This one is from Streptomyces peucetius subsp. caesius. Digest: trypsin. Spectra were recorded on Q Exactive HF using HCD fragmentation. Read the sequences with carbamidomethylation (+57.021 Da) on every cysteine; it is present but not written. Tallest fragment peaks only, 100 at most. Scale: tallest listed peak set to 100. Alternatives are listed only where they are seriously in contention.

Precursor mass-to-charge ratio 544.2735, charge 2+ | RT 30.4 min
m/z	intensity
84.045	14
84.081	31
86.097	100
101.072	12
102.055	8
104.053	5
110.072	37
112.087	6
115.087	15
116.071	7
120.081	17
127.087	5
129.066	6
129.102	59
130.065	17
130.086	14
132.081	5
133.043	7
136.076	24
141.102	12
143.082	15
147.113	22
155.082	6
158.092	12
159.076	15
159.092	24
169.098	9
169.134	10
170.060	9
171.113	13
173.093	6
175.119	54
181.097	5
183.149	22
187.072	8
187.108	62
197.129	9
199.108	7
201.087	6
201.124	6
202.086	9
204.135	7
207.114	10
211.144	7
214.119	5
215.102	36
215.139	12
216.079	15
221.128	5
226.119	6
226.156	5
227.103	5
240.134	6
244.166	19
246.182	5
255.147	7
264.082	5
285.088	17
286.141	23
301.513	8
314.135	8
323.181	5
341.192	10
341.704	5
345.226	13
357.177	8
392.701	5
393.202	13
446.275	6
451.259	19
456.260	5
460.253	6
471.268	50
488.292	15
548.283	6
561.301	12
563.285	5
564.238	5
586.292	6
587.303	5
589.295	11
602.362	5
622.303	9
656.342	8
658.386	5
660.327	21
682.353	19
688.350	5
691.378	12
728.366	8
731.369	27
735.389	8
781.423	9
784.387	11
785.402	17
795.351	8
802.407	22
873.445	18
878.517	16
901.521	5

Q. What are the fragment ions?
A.
  187.108 a(2)
  175.119 y(1)
  215.102 b(2)
  731.369 y(7)
  286.141 b(3)
  802.407 y(8)
  660.327 y(6)
  873.445 y(9)
  84.045 immonium E-18
  345.226 y(3)
  158.092 y(1)-17
  589.295 y(5)
  357.177 b(4)
  102.055 immonium E
  112.087 immonium R-17
  460.253 y(4)
  392.701 y(8)-18^2+
  214.119 int AAA

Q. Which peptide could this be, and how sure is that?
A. DVAAAAEDVAR - very high, 99%

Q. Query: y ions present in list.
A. y1, y3, y4, y5, y6, y7, y8 and y9.

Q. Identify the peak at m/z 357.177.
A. That peak, m/z 357.177, is b(4): the first 4 residues (DVAA), charge 1+.